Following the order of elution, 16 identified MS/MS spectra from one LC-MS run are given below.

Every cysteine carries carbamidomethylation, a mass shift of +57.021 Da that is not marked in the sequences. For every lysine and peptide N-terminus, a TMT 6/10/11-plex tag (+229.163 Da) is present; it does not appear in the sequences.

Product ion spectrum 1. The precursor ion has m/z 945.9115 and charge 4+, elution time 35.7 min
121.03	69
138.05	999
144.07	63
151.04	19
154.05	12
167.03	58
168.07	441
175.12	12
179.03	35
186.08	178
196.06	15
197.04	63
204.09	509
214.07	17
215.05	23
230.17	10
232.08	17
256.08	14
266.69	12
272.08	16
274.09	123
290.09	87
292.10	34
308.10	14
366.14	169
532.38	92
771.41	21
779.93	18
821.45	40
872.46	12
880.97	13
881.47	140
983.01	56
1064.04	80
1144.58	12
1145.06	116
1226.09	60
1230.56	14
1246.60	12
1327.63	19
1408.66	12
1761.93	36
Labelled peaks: 175.12 = y1, 532.38 = y2, 266.69 = y2++, 138.05 = HexNAc fragment, 144.07 = HexNAc fragment, 168.07 = HexNAc-2H2O, 186.08 = HexNAc-H2O, 204.09 = HexNAc, 274.09 = NeuAc-H2O, 290.09 = NeuGc-H2O, 292.10 = NeuAc, 308.10 = NeuGc, 366.14 = HexHexNAc, 779.93 = Y0++, 881.47 = Y1++, 983.01 = Y2++, 1064.04 = Y3++, 1145.06 = Y4++, 1226.09 = Y5++, 1761.93 = Y1, 230.17 = intact tag
Assignment: N[+2220.7674]ATQHMDKR selected as M+1 (probable, 90%)

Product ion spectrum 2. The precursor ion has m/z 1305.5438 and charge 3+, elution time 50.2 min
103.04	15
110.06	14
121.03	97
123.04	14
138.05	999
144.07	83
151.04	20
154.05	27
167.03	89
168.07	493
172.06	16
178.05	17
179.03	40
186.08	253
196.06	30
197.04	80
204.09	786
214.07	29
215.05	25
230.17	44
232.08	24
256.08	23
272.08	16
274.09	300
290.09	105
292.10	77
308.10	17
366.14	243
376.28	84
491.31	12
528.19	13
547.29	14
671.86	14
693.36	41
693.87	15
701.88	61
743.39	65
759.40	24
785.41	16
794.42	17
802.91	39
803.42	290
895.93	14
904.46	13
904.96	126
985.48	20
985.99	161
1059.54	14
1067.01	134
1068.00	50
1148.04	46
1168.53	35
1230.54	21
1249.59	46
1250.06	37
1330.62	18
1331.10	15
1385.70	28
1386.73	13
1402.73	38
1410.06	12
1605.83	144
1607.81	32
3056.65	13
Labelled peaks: 376.28 = y1, 491.31 = y2, 759.40 = y4, 1059.54 = y7, 138.05 = HexNAc fragment, 144.07 = HexNAc fragment, 168.07 = HexNAc-2H2O, 186.08 = HexNAc-H2O, 204.09 = HexNAc, 274.09 = NeuAc-H2O, 290.09 = NeuGc-H2O, 292.10 = NeuAc, 308.10 = NeuGc, 366.14 = HexHexNAc, 528.19 = Hex2HexNAc, 701.88 = Y0++, 803.42 = Y1++, 904.96 = Y2++, 985.99 = Y3++, 1067.01 = Y4++, 1148.04 = Y5++, 1402.73 = Y0, 1605.83 = Y1, 230.17 = intact tag
Assignment: N[+2511.8628]ATQHMDK (probable, 90%)

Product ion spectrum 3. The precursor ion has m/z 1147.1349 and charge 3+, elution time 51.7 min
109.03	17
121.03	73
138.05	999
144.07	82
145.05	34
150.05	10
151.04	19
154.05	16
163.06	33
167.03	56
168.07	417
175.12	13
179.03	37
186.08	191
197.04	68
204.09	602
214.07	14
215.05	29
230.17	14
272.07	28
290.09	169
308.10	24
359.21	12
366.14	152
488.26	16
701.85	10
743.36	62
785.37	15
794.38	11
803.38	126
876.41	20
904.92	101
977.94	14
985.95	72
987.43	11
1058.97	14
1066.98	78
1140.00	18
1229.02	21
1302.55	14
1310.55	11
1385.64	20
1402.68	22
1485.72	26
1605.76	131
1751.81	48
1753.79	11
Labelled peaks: 175.12 = y1, 359.21 = b1, 488.26 = b2, 138.05 = HexNAc fragment, 144.07 = HexNAc fragment, 168.07 = HexNAc-2H2O, 186.08 = HexNAc-H2O, 204.09 = HexNAc, 290.09 = NeuGc-H2O, 308.10 = NeuGc, 366.14 = HexHexNAc, 701.85 = Y0++, 803.38 = Y1++, 876.41 = Y1+Fuc++, 904.92 = Y2++, 977.94 = Y2+Fuc++, 985.95 = Y3++, 1066.98 = Y4++, 1402.68 = Y0, 1605.76 = Y1, 1751.81 = Y1+Fuc, 230.17 = intact tag
Assignment: EEQFN[+2034.7033]STYR selected as M+2 (probable, 90%)

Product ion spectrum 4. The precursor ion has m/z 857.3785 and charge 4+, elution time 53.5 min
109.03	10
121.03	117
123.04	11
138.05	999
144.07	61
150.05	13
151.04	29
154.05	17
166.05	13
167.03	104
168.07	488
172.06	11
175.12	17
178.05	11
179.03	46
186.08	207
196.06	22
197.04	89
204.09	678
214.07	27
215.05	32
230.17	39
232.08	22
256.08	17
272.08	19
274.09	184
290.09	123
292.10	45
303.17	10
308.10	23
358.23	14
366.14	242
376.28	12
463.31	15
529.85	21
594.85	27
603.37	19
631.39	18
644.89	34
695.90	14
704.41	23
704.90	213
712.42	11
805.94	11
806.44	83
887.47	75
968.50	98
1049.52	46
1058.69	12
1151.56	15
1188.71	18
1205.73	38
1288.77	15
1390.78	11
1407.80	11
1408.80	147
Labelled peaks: 376.28 = y1, 463.31 = y2, 358.23 = b1, 138.05 = HexNAc fragment, 144.07 = HexNAc fragment, 168.07 = HexNAc-2H2O, 186.08 = HexNAc-H2O, 204.09 = HexNAc, 274.09 = NeuAc-H2O, 290.09 = NeuGc-H2O, 292.10 = NeuAc, 308.10 = NeuGc, 366.14 = HexHexNAc, 603.37 = Y0++, 704.90 = Y1++, 806.44 = Y2++, 887.47 = Y3++, 968.50 = Y4++, 1049.52 = Y5++, 1205.73 = Y0, 1408.80 = Y1, 230.17 = intact tag
Assignment: QN[+2220.7674]GTLSK (probable, 90%)

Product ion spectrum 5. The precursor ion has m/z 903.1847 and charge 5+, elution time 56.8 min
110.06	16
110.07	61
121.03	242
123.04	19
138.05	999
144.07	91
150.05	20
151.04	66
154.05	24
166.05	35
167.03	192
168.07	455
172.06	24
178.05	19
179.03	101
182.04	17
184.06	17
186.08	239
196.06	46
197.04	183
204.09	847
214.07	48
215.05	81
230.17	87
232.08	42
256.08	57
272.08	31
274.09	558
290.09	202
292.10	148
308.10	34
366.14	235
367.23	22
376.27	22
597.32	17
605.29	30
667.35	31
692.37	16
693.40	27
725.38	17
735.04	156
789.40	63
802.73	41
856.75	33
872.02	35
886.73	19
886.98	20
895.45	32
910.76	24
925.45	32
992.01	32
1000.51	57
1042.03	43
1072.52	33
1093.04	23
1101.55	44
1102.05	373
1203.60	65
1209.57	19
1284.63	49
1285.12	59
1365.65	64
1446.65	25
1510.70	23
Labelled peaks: 376.27 = y1, 692.37 = y4, 367.23 = b1, 597.32 = b3, 725.38 = b4, 925.45 = b6, 1072.52 = b7, 1209.57 = b8, 605.29 = b8++, 1510.70 = b11, 138.05 = HexNAc fragment, 144.07 = HexNAc fragment, 168.07 = HexNAc-2H2O, 186.08 = HexNAc-H2O, 204.09 = HexNAc, 274.09 = NeuAc-H2O, 290.09 = NeuGc-H2O, 292.10 = NeuAc, 308.10 = NeuGc, 366.14 = HexHexNAc, 667.35 = Y0+++, 735.04 = Y1+++, 802.73 = Y2+++, 856.75 = Y3+++, 910.76 = Y4+++, 1000.51 = Y0++, 1102.05 = Y1++, 1203.60 = Y2++, 1284.63 = Y3++, 1365.65 = Y4++, 1446.65 = Y5++, 110.07 = H immonium, 230.17 = intact tag
Assignment: HTEQAEFHVSDN[+2511.8628]K (probable, 90%)

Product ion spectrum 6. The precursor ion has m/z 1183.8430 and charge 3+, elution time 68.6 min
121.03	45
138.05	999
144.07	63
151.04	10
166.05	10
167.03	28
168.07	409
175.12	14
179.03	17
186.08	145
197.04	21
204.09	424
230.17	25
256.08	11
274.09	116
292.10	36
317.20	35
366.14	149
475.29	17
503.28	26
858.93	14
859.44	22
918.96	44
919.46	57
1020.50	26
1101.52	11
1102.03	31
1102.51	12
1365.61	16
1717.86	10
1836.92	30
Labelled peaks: 175.12 = y1, 317.20 = b1, 503.28 = b2, 1101.52 = b8, 475.29 = a2, 138.05 = HexNAc fragment, 144.07 = HexNAc fragment, 168.07 = HexNAc-2H2O, 186.08 = HexNAc-H2O, 204.09 = HexNAc, 274.09 = NeuAc-H2O, 292.10 = NeuAc, 366.14 = HexHexNAc, 918.96 = Y1++, 1020.50 = Y2++, 1836.92 = Y1, 230.17 = intact tag, 919.46 = Y1++ isotope
Assignment: SWPAVGN[+1913.6770]CSSAIR selected as M+2 (probable, 90%)

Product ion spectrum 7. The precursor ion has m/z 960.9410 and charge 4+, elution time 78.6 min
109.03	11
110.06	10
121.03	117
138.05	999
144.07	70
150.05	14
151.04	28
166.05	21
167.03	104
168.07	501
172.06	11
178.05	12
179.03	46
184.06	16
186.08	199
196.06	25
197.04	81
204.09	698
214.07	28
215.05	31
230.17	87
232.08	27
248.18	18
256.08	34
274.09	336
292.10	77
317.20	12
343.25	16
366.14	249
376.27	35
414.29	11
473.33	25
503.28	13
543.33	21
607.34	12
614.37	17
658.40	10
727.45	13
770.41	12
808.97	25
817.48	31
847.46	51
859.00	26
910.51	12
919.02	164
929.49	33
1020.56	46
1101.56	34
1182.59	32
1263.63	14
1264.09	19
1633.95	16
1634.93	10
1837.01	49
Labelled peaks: 376.27 = y1, 343.25 = b1, 414.29 = b2, 543.33 = b3, 614.37 = b4, 727.45 = b5, 138.05 = HexNAc fragment, 144.07 = HexNAc fragment, 168.07 = HexNAc-2H2O, 186.08 = HexNAc-H2O, 204.09 = HexNAc, 274.09 = NeuAc-H2O, 292.10 = NeuAc, 366.14 = HexHexNAc, 817.48 = Y0++, 919.02 = Y1++, 1020.56 = Y2++, 1263.63 = Y5++, 1633.95 = Y0, 230.17 = intact tag
Assignment: LAEALTTSQN[+2204.7724]K selected as M+2 (probable, 90%)

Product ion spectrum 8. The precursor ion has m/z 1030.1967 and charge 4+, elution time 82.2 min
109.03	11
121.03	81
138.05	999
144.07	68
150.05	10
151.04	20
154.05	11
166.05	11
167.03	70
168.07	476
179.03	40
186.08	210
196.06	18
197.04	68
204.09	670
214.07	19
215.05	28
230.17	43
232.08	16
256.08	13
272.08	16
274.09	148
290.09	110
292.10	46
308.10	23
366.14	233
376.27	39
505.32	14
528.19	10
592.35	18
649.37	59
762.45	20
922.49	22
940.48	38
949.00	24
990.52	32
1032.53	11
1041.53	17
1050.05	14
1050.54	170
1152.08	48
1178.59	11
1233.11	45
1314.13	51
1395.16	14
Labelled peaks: 376.27 = y1, 505.32 = y2, 592.35 = y3, 649.37 = y4, 762.45 = y5, 922.49 = y6, 138.05 = HexNAc fragment, 144.07 = HexNAc fragment, 168.07 = HexNAc-2H2O, 186.08 = HexNAc-H2O, 204.09 = HexNAc, 274.09 = NeuAc-H2O, 290.09 = NeuGc-H2O, 292.10 = NeuAc, 308.10 = NeuGc, 366.14 = HexHexNAc, 528.19 = Hex2HexNAc, 949.00 = Y0++, 1050.54 = Y1++, 1152.08 = Y2++, 1233.11 = Y3++, 1314.13 = Y4++, 1395.16 = Y5++, 230.17 = intact tag
Assignment: N[+2220.7674]SSLCALCIGSEK (probable, 90%)

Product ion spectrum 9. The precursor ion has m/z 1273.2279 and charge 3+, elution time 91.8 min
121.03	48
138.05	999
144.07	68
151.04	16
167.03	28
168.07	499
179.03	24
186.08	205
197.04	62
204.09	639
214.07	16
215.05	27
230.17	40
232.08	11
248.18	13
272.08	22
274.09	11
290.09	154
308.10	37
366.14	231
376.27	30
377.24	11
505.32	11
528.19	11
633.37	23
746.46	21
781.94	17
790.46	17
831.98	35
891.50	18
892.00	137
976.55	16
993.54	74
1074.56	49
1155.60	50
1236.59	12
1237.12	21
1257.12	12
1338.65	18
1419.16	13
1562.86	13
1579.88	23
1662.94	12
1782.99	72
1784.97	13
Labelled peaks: 376.27 = y1, 505.32 = y2, 633.37 = y3, 746.46 = y4, 976.55 = y6, 377.24 = b1, 138.05 = HexNAc fragment, 144.07 = HexNAc fragment, 168.07 = HexNAc-2H2O, 186.08 = HexNAc-H2O, 204.09 = HexNAc, 290.09 = NeuGc-H2O, 308.10 = NeuGc, 366.14 = HexHexNAc, 528.19 = Hex2HexNAc, 790.46 = Y0++, 892.00 = Y1++, 993.54 = Y2++, 1074.56 = Y3++, 1155.60 = Y4++, 1782.99 = Y1, 230.17 = intact tag
Assignment: FN[+2236.7623]LTEIQEK selected as M+1 (probable, 90%)

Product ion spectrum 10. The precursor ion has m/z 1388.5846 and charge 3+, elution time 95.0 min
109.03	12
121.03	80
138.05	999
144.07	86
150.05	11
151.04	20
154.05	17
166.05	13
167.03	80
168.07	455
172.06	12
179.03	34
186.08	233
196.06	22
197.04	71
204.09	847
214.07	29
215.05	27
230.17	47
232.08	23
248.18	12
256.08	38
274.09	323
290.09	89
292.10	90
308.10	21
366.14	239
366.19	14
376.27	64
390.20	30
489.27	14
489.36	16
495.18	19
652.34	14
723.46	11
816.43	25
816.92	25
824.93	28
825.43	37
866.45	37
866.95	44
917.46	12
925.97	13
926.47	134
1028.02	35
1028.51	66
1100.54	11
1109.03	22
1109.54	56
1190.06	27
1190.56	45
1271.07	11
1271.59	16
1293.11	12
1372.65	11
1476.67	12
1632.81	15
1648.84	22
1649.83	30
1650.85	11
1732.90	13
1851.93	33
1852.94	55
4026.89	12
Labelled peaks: 376.27 = y1, 489.36 = y2, 723.46 = y4, 390.20 = b1, 489.27 = b2, 652.34 = b3, 138.05 = HexNAc fragment, 144.07 = HexNAc fragment, 168.07 = HexNAc-2H2O, 186.08 = HexNAc-H2O, 204.09 = HexNAc, 366.14 = HexHexNAc, 824.93 = Y0++, 926.47 = Y1++, 1028.02 = Y2++, 1109.03 = Y3++, 1190.06 = Y4++, 1648.84 = Y0, 1851.93 = Y1, 230.17 = intact tag, 825.43 = Y0++ isotope, 1028.51 = Y2++ isotope, 1109.54 = Y3++ isotope, 1190.56 = Y4++ isotope, 1852.94 = Y1 isotope
Assignment: CVYNCSFIK with an N-glycan of about 2515 Da, composition not settled (probable, 90%)

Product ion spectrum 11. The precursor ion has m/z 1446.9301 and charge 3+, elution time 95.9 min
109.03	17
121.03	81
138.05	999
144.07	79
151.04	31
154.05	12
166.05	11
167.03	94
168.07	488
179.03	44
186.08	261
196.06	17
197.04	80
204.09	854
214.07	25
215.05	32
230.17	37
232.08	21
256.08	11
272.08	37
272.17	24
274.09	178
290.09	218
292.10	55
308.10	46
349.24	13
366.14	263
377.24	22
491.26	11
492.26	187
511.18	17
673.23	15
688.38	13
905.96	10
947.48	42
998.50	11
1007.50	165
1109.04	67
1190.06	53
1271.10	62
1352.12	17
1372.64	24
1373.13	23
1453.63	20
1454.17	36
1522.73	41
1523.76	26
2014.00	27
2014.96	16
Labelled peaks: 272.17 = y2, 377.24 = b1, 492.26 = b2, 688.38 = b4, 1522.73 = b12-NH3, 349.24 = a1, 138.05 = HexNAc fragment, 144.07 = HexNAc fragment, 168.07 = HexNAc-2H2O, 186.08 = HexNAc-H2O, 204.09 = HexNAc, 274.09 = NeuAc-H2O, 290.09 = NeuGc-H2O, 292.10 = NeuAc, 308.10 = NeuGc, 366.14 = HexHexNAc, 905.96 = Y0++, 1007.50 = Y1++, 1109.04 = Y2++, 1190.06 = Y3++, 1271.10 = Y4++, 1352.12 = Y5++, 2014.00 = Y1, 230.17 = intact tag
Assignment: FDPVTGEVN[+2527.8577]STYPR (probable, 90%)

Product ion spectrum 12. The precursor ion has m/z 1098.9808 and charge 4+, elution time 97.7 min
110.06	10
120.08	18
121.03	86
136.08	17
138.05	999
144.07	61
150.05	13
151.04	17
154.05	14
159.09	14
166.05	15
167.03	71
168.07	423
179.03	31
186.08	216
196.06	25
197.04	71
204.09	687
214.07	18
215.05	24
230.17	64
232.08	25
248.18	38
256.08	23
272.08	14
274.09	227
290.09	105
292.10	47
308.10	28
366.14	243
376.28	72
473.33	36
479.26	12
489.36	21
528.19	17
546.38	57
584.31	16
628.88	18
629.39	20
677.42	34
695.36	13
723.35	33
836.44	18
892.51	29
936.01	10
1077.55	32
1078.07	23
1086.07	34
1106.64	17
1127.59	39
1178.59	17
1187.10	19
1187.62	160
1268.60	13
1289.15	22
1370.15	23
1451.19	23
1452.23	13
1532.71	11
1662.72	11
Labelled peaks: 376.28 = y1, 489.36 = y2, 546.38 = y3, 677.42 = y4, 892.51 = y6, 1106.64 = y8, 723.35 = b4, 836.44 = b5, 695.36 = a4, 138.05 = HexNAc fragment, 144.07 = HexNAc fragment, 168.07 = HexNAc-2H2O, 186.08 = HexNAc-H2O, 204.09 = HexNAc, 274.09 = NeuAc-H2O, 290.09 = NeuGc-H2O, 292.10 = NeuAc, 308.10 = NeuGc, 366.14 = HexHexNAc, 528.19 = Hex2HexNAc, 1086.07 = Y0++, 1187.62 = Y1++, 1289.15 = Y2++, 1451.19 = Y4++, 136.08 = Y immonium, 230.17 = intact tag
Assignment: SNYELN[+2220.7674]DTLSQMGIK selected as M+1 (probable, 90%)

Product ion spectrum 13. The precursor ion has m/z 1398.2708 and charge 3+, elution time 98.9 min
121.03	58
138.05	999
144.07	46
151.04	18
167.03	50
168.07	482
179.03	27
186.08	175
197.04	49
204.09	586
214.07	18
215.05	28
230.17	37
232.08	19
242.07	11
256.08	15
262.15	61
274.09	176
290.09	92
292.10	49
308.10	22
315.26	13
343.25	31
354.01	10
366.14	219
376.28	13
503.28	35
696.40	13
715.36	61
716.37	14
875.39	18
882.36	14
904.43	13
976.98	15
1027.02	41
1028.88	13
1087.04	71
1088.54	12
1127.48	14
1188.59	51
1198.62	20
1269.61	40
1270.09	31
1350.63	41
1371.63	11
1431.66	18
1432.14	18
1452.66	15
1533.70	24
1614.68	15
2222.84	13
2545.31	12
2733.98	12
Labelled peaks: 262.15 = y2, 343.25 = b1, 503.28 = b2, 715.36 = b4, 875.39 = b5, 1198.62 = b8, 315.26 = a1, 138.05 = HexNAc fragment, 144.07 = HexNAc fragment, 168.07 = HexNAc-2H2O, 186.08 = HexNAc-H2O, 204.09 = HexNAc, 274.09 = NeuAc-H2O, 290.09 = NeuGc-H2O, 292.10 = NeuAc, 308.10 = NeuGc, 366.14 = HexHexNAc, 1087.04 = Y1++, 1188.59 = Y2++, 1269.61 = Y3++, 1350.63 = Y4++, 1431.66 = Y5++, 230.17 = intact tag
Assignment: LCPDCPLLAPLN[+2220.7674]DSR selected as M+2 (probable, 90%)

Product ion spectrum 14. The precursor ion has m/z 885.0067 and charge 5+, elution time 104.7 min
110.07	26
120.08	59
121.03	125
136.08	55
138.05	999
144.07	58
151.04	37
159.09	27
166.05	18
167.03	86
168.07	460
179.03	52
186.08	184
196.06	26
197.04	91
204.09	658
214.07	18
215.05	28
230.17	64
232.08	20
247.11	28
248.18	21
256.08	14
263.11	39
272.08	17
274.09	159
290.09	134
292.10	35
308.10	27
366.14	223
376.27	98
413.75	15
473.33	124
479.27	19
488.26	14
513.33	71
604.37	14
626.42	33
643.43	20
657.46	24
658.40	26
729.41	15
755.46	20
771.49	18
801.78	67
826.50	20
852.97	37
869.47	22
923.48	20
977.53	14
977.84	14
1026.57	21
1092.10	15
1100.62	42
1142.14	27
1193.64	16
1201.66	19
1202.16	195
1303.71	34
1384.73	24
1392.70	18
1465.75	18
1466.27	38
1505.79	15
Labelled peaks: 376.27 = y1, 513.33 = y2, 626.42 = y3, 755.46 = y4, 826.50 = y5, 413.75 = y5++, 1026.57 = y7, 604.37 = b4, 138.05 = HexNAc fragment, 144.07 = HexNAc fragment, 168.07 = HexNAc-2H2O, 186.08 = HexNAc-H2O, 204.09 = HexNAc, 274.09 = NeuAc-H2O, 290.09 = NeuGc-H2O, 292.10 = NeuAc, 308.10 = NeuGc, 366.14 = HexHexNAc, 801.78 = Y1+++, 869.47 = Y2+++, 923.48 = Y3+++, 1100.62 = Y0++, 1202.16 = Y1++, 1303.71 = Y2++, 1384.73 = Y3++, 1465.75 = Y4++, 110.07 = H immonium, 120.08 = F immonium, 230.17 = intact tag
Assignment: GLGFN[+2220.7674]LTELAEAEIHK (probable, 90%)

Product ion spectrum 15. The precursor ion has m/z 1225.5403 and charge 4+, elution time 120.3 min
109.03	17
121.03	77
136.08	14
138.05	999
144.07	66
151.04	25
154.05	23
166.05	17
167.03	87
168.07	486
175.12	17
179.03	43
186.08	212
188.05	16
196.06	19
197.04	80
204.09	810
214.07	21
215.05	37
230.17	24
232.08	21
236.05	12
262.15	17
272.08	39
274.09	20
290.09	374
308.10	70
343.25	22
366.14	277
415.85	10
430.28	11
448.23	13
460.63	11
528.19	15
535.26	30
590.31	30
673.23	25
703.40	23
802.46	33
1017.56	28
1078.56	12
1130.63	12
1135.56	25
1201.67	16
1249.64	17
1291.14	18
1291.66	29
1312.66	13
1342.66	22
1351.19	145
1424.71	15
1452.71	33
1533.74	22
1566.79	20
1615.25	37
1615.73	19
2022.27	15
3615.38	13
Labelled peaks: 175.12 = y1, 262.15 = y2, 448.23 = y3, 535.26 = y4, 343.25 = b1, 430.28 = b2, 590.31 = b3, 703.40 = b4, 802.46 = b5, 1017.56 = b7, 1130.63 = b8, 1201.67 = b9, 1566.79 = b12, 138.05 = HexNAc fragment, 144.07 = HexNAc fragment, 168.07 = HexNAc-2H2O, 186.08 = HexNAc-H2O, 204.09 = HexNAc, 290.09 = NeuGc-H2O, 308.10 = NeuGc, 366.14 = HexHexNAc, 528.19 = Hex2HexNAc, 1249.64 = Y0++, 1351.19 = Y1++, 1452.71 = Y2++, 1533.74 = Y3++, 136.08 = Y immonium, 230.17 = intact tag
Assignment: LSCLVTNLASYDGLN[+2398.8151]ISWSR selected as M+2 (probable, 90%)

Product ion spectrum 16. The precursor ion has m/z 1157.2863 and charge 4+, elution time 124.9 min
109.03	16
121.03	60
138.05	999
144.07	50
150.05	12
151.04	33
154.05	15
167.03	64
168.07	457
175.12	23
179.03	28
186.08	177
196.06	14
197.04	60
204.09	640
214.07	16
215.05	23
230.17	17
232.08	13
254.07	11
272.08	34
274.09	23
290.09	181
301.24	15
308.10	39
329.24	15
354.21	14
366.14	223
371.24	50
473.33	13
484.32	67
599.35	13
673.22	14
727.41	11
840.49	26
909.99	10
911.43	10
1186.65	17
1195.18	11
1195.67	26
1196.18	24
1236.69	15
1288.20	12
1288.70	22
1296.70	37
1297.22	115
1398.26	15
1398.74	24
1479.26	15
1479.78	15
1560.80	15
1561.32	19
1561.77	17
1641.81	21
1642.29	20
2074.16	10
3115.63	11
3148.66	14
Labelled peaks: 175.12 = y1, 371.24 = y3, 484.32 = y4, 599.35 = y5, 727.41 = y6, 840.49 = y7, 329.24 = b1, 354.21 = y3-NH3, 301.24 = a1, 138.05 = HexNAc fragment, 144.07 = HexNAc fragment, 168.07 = HexNAc-2H2O, 186.08 = HexNAc-H2O, 204.09 = HexNAc, 290.09 = NeuGc-H2O, 308.10 = NeuGc, 366.14 = HexHexNAc, 1195.18 = Y0++, 1296.70 = Y1++, 1398.26 = Y2++, 230.17 = intact tag
Assignment: VTN[+2236.7623]ETLTLTFTVLQDIPVR (probable, 90%)

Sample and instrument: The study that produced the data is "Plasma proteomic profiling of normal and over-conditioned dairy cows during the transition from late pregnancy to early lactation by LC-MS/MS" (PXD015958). This one is from Bos taurus. Conditions of this sample: strain: Holstein; material: blood plasma. Protease: trypsin. Data acquired on Q Exactive Plus.